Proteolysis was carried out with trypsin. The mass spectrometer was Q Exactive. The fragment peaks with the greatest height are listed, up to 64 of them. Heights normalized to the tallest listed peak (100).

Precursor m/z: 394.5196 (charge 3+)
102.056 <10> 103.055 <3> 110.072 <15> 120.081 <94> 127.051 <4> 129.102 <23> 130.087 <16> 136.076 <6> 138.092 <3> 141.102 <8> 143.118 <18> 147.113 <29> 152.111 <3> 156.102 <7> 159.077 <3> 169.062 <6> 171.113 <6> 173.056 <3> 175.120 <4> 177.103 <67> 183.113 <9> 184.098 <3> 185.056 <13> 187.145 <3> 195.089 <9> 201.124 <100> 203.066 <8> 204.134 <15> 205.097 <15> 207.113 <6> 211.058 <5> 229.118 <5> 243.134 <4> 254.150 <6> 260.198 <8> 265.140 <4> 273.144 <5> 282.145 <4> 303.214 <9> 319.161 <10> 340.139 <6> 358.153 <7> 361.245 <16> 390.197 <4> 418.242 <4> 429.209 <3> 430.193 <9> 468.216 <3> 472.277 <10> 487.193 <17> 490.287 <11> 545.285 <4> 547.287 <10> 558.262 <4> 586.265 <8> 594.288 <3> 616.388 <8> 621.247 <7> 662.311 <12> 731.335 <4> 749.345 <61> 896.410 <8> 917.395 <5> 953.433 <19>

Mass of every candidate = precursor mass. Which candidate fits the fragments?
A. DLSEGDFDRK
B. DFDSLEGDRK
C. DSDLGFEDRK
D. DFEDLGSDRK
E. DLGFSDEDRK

E fits best. The counts of b and y ions that match are 6 for A, 4 for B, 6 for C, 4 for D and 10 for E.

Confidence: high
Assigned peaks:
102.056 imm. E
120.081 imm. F
129.102 y1-H2O
130.087 y1-NH3
143.118 internal LG-CO
147.113 y1
152.111 y2++
171.113 internal LG
177.103 internal GF-CO
185.056 internal SD-H2O
201.124 a2
203.066 internal SD
205.097 internal GF
229.118 b2
265.140 y4-H2O++
303.214 y2
418.242 y3
468.216 y8-H2O++
547.287 y4
662.311 y5
731.335 y6-H2O
749.345 y6
896.410 y7
953.433 y8